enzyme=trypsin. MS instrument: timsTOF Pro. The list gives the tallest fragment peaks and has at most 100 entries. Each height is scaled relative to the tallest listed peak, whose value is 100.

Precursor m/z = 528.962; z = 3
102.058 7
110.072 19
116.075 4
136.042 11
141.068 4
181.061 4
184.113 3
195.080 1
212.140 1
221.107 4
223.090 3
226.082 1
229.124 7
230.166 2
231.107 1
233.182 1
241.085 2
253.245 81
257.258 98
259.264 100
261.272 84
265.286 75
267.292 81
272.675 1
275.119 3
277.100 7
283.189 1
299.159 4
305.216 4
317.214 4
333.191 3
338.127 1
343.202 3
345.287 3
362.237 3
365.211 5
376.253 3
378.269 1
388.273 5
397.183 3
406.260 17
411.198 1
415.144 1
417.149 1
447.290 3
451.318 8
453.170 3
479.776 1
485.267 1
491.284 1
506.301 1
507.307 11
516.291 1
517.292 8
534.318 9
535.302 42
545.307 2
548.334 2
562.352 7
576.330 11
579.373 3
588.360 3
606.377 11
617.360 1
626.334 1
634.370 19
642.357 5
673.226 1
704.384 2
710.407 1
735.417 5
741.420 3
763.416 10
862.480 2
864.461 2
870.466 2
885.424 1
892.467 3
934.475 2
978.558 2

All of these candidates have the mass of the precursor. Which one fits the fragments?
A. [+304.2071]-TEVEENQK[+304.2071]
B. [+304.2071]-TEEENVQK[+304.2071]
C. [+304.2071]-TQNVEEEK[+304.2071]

A; [+304.2071]-TEVEENQK[+304.2071]. Matches among the b and y ions: 6 for A, 4 for B and 3 for C.

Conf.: near certain, 99%
Peaks accounted for: a1 at 378.269, b1 at 406.260, y1 at 451.318, a2 at 507.307, b2-H2O at 517.292, b2 at 535.302, y2-NH3 at 562.352, y2 at 579.373, a3 at 606.377, b3 at 634.370, a4 at 735.417, b4 at 763.416, y5-NH3 at 934.475
Likely co-fragmented peptide: [+304.2071]-AAEHEVPLQER (3+, m/z 528.29): b2 at 447.290, b3 at 576.330, y5 at 642.357, y6 at 741.420, y7 at 870.466